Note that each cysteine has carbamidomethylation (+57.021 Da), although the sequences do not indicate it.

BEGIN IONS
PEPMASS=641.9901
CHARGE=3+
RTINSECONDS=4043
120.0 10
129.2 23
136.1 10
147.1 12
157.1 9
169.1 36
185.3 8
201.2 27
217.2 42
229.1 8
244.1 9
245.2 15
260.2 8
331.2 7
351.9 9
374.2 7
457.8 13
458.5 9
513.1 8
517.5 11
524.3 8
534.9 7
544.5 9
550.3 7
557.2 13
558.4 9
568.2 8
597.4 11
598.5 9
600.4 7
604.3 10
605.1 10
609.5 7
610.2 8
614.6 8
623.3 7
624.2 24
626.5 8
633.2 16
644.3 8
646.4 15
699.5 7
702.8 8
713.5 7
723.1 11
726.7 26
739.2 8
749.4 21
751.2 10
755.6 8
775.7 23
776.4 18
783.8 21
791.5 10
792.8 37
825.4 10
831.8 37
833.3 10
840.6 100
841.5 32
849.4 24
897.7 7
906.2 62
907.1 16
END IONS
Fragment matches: 840.6 is y14++ | 906.2 is y15++ | 217.2 is a2+ | 726.7 is y12++ | 775.7 is y13++ | 633.2 is b5+ | 646.4 is y11++ | 245.2 is b2+ | 557.2 is y5+ | 147.1 is y1+ | 517.5 is y9++ or y13+++ | 833.3 is b14++ | 120.0 is imm F | 791.5 is y7+ | 260.2 is y2+ | 644.3 is y6+ | 374.2 is b3+ | 331.2 is y3+
Proposed peptides:
  LMEVCKEKDFSPEALK [near certain]
Calculated monoisotopic mass: 1922.9482 Da | Error: +0.2 ppm | Backbone bonds with an ion: 11 of 15 | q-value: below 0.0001 | Observed mass: 1922.948 Da | Stretches of unproven order: K6-D9, P12-E13

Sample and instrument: Sample source (organism): Mus musculus. Sample details: material: foetal testis; time: embryonic day 16.5; genotype: wild type; treatment: benzonase; extract: anti-HA immunoprecipitation. The protease used was trypsin. Mass spectrometer: Orbitrap Fusion Lumos. Fragmentation method: HCD. Expect fragment mass errors of up to 0.5 m/z.